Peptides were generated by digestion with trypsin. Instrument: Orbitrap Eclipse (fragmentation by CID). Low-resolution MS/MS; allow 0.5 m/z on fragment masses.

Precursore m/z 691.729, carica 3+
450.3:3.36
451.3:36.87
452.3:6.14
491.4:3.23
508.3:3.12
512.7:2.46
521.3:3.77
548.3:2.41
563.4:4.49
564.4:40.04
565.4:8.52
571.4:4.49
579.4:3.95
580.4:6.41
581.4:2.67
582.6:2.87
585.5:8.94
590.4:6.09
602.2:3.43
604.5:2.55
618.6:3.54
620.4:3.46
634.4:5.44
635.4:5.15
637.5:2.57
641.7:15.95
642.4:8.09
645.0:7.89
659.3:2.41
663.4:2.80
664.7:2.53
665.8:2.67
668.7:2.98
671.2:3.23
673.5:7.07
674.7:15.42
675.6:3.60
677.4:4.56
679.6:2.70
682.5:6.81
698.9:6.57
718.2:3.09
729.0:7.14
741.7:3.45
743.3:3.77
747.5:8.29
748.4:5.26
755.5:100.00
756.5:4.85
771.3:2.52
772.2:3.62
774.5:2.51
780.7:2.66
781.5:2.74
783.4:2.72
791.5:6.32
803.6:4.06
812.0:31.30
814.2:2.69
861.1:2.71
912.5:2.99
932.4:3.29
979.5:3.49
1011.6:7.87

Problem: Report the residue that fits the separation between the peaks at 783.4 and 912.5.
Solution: Measured gap 129.1 versus residue mass 129.0: a match to glutamate (E).

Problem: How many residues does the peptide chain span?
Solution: It contains 12 residues.

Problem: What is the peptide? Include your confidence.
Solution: (+304.21)-DTVYEEQINILK(+304.21), 0.99

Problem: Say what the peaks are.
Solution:
451.3  y1
452.3  y1 isotope
564.4  y2
565.4  y2 isotope
585.5  b7^2
620.4  b3
641.7  b8^2
677.4  y3
755.5  b10^2
783.4  b4
791.5  y4
812.0  b11^2
912.5  b5